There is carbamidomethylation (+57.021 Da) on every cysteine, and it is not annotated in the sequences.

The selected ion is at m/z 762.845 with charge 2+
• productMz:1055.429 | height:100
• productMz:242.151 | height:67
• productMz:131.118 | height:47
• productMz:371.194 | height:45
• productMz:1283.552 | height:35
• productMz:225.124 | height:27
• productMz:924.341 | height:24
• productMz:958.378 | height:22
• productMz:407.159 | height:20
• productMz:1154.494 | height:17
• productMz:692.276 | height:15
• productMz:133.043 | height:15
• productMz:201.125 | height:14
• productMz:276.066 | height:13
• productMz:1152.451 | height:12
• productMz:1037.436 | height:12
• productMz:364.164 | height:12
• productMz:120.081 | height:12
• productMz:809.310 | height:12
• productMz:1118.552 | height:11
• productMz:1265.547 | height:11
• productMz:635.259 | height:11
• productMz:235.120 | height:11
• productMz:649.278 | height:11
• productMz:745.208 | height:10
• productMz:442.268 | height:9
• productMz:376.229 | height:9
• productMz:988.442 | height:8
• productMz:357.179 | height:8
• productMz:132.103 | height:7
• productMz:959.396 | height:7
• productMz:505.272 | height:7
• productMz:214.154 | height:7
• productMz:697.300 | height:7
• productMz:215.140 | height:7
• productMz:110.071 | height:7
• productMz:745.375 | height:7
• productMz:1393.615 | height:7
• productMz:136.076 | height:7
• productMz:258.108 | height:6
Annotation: 110.071 is imm H; 132.103 is y1; 133.043 is imm C(cam); 214.154 is a2; 225.124 is b2-NH3; 235.120 is internal-PH; 242.151 is b2; 258.108 is internal-QE; 276.066 is internal-CD; 357.179 is internal-QEV; 364.164 is internal-PHE; 371.194 is b3; 407.159 is y3; 635.259 is y5; 649.278 is internal-PHEGPM; 692.276 is y6; 697.300 is b12²⁺; 958.378 is y8; 1037.436 is y9-H2O; 1055.429 is y9; 1118.552 is b10; 1154.494 is y10; 1265.547 is y11-H2O; 1283.552 is y11; 1393.615 is b12
Interpretation: LQEVPHEGPMCDL - toss-up or IQEVPHEGPMCDL - toss-up
Neutral mass: 1523.675 Da

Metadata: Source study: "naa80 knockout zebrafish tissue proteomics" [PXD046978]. organism=Danio rerio. The sample: material: gut; genotype: wild type. Digest: trypsin. Tandem mass spectra were obtained on Orbitrap Exploris 480 by means of HCD fragmentation.